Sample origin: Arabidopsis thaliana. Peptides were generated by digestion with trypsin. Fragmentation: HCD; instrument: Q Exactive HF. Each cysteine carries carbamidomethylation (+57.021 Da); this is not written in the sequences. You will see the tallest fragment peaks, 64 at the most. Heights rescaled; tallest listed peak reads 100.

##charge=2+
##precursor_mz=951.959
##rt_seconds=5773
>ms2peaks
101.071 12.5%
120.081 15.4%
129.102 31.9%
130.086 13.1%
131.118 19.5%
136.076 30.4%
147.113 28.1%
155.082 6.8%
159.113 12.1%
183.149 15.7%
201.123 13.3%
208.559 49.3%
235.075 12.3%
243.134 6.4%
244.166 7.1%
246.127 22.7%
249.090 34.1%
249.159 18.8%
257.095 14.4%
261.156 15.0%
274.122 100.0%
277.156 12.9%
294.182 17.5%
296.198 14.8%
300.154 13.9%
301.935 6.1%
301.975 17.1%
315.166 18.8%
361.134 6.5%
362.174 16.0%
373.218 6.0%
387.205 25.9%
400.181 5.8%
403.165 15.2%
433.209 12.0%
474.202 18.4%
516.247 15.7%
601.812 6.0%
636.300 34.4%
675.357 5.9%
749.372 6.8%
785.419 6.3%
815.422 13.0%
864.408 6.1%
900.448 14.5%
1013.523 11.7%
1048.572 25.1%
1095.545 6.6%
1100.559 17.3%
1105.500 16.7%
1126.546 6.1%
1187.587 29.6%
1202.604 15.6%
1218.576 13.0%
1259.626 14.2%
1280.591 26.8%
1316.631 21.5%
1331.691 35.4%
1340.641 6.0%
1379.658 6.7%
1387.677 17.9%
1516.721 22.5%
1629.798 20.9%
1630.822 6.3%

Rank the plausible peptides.
ICIEAESSLDYNTIFK
Confidence: 0.99

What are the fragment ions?
immonium F at 120.081 | y1-H2O at 129.102 | y1-NH3 at 130.086 | immonium Y at 136.076 | y1 at 147.113 | a2 at 246.127 | b2 at 274.122 | y2-NH3 at 277.156 | y2 at 294.182 | b3 at 387.205 | int CIE at 403.165 | int CIEA at 474.202 | b4 at 516.247 | y6 at 785.419 | y7 at 900.448 | y8 at 1013.523 | y9 at 1100.559 | y10 at 1187.587 | y11 at 1316.631 | y12 at 1387.677 | y13 at 1516.721 | y14 at 1629.798

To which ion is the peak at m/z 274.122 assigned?
m/z 274.122 is labelled b2, which refers to the first 2 residues (IC), charge 1+.

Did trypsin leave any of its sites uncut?
Missed cleavages: none.

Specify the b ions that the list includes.
b2, b3 and b4.